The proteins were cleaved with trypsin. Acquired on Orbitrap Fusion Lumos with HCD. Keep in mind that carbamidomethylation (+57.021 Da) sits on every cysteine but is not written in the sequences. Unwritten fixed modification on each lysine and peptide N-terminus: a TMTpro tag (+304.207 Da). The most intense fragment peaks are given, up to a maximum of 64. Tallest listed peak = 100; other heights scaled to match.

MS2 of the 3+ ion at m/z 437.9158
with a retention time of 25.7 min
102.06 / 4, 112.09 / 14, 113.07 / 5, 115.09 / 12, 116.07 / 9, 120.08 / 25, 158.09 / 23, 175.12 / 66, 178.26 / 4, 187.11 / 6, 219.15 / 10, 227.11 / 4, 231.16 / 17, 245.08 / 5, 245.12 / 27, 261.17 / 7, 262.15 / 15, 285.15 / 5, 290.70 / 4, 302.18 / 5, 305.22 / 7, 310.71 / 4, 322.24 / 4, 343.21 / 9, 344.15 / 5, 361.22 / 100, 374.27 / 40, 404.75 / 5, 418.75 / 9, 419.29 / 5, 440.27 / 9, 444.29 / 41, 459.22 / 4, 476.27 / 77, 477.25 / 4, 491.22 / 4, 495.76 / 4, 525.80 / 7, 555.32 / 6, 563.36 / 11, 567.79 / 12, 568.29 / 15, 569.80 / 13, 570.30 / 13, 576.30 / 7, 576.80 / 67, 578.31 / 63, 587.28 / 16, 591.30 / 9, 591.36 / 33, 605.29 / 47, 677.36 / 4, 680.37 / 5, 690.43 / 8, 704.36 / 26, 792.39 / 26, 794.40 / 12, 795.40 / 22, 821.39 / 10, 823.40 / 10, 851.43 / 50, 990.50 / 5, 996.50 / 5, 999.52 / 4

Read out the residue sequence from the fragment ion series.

Precursor m/z 437.9158 at 3+ works out to 1310.726 Da neutral mass.

y-ion series, C-terminus onward, starting at 19.018 (water plus a proton):
y1 175.12: +156.10 = R
y2 262.15: +87.03 = S
y3 361.22: +99.07 = V
y5 605.29: +244.07 = a gap, perhaps D + E, or M(+15.99) + P
y6 704.36: +99.07 = V
y7 851.43: +147.07 = F
From: last y ion; to: whole peptide (MH+); difference: 460.30 = R with the terminal +304.21

Partial sequence: RFV<gap 244.07>VSR.

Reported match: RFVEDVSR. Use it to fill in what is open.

ED accounts for the 244.07 gap (calc. 244.070).
Its calculated mass is 1310.727 Da, and the precursor gives 1310.726.

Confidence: 0.99
Marked peaks: 175.12 is y1+, 262.15 is y2+, 361.22 is y3+, 605.29 is y5+, 704.36 is y6+, 851.43 is y7+, 231.16 is b1++, 418.75 is b4++, 476.27 is b5++, 525.80 is b6++, 158.09 is y1-NH3+, 245.12 is y2-NH3+, 343.21 is y3-H2O+, 459.22 is y4-NH3+, 587.28 is y5-H2O+, 591.36 is b2-NH3+, 690.43 is b3-NH3+, 187.11 is VS internal, 245.08 is ED internal, 344.15 is VED internal, 491.22 is FVED internal, 102.06 is E immonium, 112.09 is R-NH3 immonium, 120.08 is F immonium, 305.22 is cleaved tag